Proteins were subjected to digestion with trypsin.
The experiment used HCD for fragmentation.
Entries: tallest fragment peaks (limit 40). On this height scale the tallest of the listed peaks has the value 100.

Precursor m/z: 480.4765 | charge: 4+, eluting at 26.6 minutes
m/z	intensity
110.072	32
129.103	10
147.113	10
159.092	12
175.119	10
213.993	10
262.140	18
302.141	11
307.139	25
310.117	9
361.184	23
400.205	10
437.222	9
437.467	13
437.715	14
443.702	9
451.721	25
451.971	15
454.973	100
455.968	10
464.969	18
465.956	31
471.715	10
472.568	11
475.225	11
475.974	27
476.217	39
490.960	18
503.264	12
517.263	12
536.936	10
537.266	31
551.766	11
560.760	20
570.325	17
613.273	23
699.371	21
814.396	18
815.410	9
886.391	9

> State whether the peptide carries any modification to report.
Yes. On the peptide: deamidation on N13.

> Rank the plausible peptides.
DGHHRPVPHSWHN(+0.98)GER, 0.99

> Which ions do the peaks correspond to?
| m/z | ion |
|---|---|
| 476.217 | y4 |
| 110.072 | H immonium |
| 537.266 | y13+++ |
| 475.974 | prec-H2O++++ |
| 451.721 | y15++++ |
| 307.139 | y5++ |
| 361.184 | y3 |
| 613.273 | y5 |
| 560.760 | y9++ |
| 451.971 | y15++++ isotope |
| 437.715 | y14++++ isotope |
| 437.467 | y14++++ |
| 517.263 | b9++ |
| 159.092 | W immonium |
| 302.141 | b5++ |
| 551.766 | b10-H2O++ |
| 175.119 | y1 |
| 400.205 | b7++ |
| 443.702 | y7++ |
| 310.117 | b3 |
| 886.391 | y7 |